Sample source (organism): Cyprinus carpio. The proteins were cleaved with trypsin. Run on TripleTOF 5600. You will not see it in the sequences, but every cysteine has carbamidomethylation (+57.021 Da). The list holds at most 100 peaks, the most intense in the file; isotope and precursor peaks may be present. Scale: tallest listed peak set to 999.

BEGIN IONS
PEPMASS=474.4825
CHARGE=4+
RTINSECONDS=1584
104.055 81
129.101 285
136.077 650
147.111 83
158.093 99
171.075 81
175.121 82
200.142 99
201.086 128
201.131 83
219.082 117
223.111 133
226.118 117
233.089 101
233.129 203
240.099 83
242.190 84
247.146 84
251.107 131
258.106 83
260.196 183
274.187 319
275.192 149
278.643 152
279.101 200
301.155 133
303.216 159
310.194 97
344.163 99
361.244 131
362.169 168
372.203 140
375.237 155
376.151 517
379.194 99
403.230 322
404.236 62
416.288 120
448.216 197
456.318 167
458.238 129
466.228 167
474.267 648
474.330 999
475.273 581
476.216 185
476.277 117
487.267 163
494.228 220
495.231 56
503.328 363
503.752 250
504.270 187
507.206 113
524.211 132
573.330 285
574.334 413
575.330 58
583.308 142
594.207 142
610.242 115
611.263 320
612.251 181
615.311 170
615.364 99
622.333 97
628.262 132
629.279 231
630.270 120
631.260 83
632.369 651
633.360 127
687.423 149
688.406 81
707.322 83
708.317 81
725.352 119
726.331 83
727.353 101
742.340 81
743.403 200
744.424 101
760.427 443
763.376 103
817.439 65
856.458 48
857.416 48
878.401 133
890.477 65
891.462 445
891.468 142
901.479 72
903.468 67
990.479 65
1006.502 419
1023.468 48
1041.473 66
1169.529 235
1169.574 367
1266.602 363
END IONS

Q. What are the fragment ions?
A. 147.111 = y1 | 303.216 = y2 | 503.328 = y4 | 632.369 = y5 | 760.427 = y6 | 891.468 = y7 | 1006.502 = y8 | 503.752 = y8++ | 1169.574 = y9 | 1266.602 = y10 | 379.194 = b3 | 629.279 = b5 | 726.331 = b6 | 129.101 = y1-H2O | 200.142 = y3-NH3++ | 743.403 = y6-NH3 | 372.203 = y6-NH3++ | 857.416 = y14-H2O++ | 362.169 = b3-NH3 | 376.151 = internal PYD | 466.228 = internal KSYS | 104.055 = M immonium | 136.077 = Y immonium

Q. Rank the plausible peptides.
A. YKSYSPYDMQESIRK, 95%

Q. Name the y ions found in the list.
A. y1, y2, y4, y5, y6, y7, y8, y9 and y10.

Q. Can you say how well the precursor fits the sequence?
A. The theoretical m/z is 474.4806, which gives an error of +4.1 ppm.

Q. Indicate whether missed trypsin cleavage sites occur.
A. The enzyme failed to cut after K2 and R14, giving a count of 2.

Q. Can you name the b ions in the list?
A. b3, b5 and b6.